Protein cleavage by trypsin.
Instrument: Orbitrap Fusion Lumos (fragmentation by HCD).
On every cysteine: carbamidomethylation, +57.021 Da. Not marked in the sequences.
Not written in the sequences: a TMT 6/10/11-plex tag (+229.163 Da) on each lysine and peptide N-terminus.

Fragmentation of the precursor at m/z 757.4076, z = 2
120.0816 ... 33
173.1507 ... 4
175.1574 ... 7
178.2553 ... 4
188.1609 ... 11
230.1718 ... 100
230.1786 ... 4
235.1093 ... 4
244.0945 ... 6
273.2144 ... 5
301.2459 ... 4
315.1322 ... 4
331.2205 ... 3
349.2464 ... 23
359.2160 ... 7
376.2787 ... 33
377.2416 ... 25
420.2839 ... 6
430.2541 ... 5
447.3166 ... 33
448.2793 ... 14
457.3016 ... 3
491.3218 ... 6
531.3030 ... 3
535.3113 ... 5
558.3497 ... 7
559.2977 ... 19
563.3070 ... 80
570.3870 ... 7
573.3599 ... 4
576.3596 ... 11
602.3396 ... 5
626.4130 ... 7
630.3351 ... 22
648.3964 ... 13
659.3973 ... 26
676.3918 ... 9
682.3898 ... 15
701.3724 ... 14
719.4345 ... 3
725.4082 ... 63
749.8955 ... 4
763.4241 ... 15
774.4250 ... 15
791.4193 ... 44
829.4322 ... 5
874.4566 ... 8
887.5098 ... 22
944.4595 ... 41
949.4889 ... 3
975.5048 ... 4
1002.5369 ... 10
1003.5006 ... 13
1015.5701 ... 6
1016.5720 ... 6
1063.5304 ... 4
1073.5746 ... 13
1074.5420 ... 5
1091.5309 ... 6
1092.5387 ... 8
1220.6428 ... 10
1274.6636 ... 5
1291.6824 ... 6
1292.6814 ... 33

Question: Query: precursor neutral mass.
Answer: A neutral mass of 1512.801 Da follows from (m/z − 1.00728) × 2.

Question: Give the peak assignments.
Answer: 120.0816 [imm F]; 230.1718 [cleaved tag]; 349.2464 [a1]; 376.2787 [y1]; 377.2416 [b1]; 420.2839 [a2]; 447.3166 [y2]; 448.2793 [b2]; 535.3113 [a3]; 558.3497 [y3-H2O]; 563.3070 [b3]; 576.3596 [y3]; 648.3964 [a4]; 659.3973 [y4-CH4SO]; 676.3918 [b4]; 725.4082 [precursor-CH4SO^2]; 763.4241 [a5]; 774.4250 [y5-CH4SO]; 791.4193 [b5]; 874.4566 [b6-CH4SO]; 887.5098 [y6-CH4SO]; 1002.5369 [y7-CH4SO]; 1003.5006 [b7-CH4SO]; 1073.5746 [y8-CH4SO]; 1074.5420 [b8-CH4SO]

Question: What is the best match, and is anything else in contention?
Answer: FADIDM[Oxidation]EAK, very strong

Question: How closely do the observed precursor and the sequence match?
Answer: The calculated m/z equals 757.4023; accordingly, the error equals +7.0 ppm.

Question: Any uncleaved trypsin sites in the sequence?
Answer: Zero.

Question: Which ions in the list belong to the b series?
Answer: b1, b2, b3, b4 and b5.

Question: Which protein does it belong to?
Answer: Periplasmic binding protein (Dhaf_0343, B8G1N7), residues 334 to 342.